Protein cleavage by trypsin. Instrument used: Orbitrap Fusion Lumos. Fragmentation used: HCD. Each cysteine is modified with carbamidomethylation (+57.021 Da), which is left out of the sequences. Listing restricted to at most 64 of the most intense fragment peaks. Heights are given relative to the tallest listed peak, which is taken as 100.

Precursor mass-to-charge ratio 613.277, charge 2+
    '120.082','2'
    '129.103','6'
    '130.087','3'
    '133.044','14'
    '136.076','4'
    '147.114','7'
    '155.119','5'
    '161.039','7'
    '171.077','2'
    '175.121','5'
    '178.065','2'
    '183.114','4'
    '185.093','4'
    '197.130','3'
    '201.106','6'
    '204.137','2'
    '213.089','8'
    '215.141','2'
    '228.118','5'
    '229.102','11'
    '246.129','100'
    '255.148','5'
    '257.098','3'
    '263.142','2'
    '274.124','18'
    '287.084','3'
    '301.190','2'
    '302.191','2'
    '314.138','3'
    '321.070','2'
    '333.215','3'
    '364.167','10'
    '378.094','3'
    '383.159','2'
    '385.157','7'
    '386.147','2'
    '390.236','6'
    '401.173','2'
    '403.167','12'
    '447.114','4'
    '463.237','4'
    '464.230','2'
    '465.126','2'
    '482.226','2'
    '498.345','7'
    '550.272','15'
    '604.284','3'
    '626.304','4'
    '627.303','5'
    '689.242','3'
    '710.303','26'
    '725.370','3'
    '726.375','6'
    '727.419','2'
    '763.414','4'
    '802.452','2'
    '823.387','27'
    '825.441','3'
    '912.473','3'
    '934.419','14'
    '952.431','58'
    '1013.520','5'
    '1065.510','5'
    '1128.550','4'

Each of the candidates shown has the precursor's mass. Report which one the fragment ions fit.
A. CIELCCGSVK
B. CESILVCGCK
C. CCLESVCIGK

CIELCCGSVK (A). In terms of matched b and y ions, the counts are 10 for A, 3 for B and 4 for C.

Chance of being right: 0.99
Annotation:
- 129.103: y(1)-H2O
- 130.087: y(1)-NH3
- 133.044: a(1)
- 147.114: y(1)
- 246.129: a(2)
- 274.124: b(2)
- 321.070: internal CC
- 333.215: y(3)
- 378.094: internal CCG
- 385.157: b(3)-H2O
- 390.236: y(4)
- 403.167: b(3)
- 465.126: internal CCGS
- 550.272: y(5)
- 710.303: y(6)
- 823.387: y(7)
- 934.419: y(8)-H2O
- 952.431: y(8)
- 1065.510: y(9)